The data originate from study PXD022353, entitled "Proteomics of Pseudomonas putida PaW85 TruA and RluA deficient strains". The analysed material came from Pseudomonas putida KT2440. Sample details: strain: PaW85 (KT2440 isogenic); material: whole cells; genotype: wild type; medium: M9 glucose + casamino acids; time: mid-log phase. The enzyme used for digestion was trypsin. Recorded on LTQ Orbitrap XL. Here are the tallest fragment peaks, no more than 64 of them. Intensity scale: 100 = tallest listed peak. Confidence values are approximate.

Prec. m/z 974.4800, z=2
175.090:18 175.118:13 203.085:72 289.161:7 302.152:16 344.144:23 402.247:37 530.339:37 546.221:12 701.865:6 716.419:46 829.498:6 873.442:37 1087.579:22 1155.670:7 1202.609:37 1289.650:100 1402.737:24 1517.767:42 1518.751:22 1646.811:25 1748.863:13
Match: AMVEDLSDEEIWKLNR (firm, 99%)
Modified residues: none
Chemical formula: C84H134N22O29S
Mass error: +2.4 ppm
Share of listed intensity explained: 93%
Cleavages seen: 13 of 15
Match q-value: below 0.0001
Protein's organism: Pseudomonas putida
Precursor neutral mass: 1946.945 Da
Order not shown by the fragments: A1-M2
Explained peaks: 175.090 [a_2], 175.118 [y_1], 203.085 [b_2], 289.161 [y_2], 302.152 [b_3], 344.144 [int VED], 402.247 [y_3], 530.339 [y_4], 546.221 [b_5], 701.865 [y_11²⁺], 716.419 [y_5], 829.498 [y_6], 873.442 [y_14²⁺], 1087.579 [y_8], 1202.609 [y_9], 1289.650 [y_10], 1402.737 [y_11], 1517.767 [y_12], 1646.811 [y_13]